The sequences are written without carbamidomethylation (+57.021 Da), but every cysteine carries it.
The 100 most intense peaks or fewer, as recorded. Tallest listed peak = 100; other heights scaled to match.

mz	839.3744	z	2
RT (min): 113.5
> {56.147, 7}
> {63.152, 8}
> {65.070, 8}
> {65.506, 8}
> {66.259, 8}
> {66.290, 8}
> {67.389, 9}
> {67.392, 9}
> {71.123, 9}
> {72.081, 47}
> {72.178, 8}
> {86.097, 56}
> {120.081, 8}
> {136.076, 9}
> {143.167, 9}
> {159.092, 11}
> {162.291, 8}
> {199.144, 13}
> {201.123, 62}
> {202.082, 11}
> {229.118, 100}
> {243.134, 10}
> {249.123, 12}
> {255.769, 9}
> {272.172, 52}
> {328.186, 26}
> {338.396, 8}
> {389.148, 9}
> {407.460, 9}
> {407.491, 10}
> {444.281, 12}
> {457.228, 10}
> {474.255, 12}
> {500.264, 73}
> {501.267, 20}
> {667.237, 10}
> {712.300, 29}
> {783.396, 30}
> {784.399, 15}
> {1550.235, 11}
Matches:
  DIVECDYPWPMPR	high
Mods: only the fixed ones | Chemical formula: C75H108N18O22S2 | Precursor mass error: +0.9 ppm | Explained intensity: 66% | Bond coverage: 6 of 12 | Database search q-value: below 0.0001 | Source protein: Glucose-methanol-choline oxidoreductase (CNAG_05258, J9VS38) | Observed mass: 1676.734 Da | Residues the ladder does not order: D1-I2, C5-Y7, P8-W9, P10-M11, P12-R13
Ion assignments: 229.118 = b2; 500.264 = y4; 201.123 = a2; 86.097 = Imm-L/I; 272.172 = y2; 72.081 = Imm-V; 783.396 = y6; 328.186 = b3; 501.267 = y4 iso1; 784.399 = y6 iso1; 159.092 = Imm-W; 457.228 = b4; 136.076 = Imm-Y; 389.148 = VEC internal

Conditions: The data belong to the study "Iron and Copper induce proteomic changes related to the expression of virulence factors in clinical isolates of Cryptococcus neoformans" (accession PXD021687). The sample was obtained from Cryptococcus neoformans VNI. Sample conditions: strain: clinical isolate 2807 (VNI); material: cytoplasmic protein extract of yeast cells; medium: minimal medium. Peptides were produced with trypsin as the protease. MS instrument: Q Exactive HF.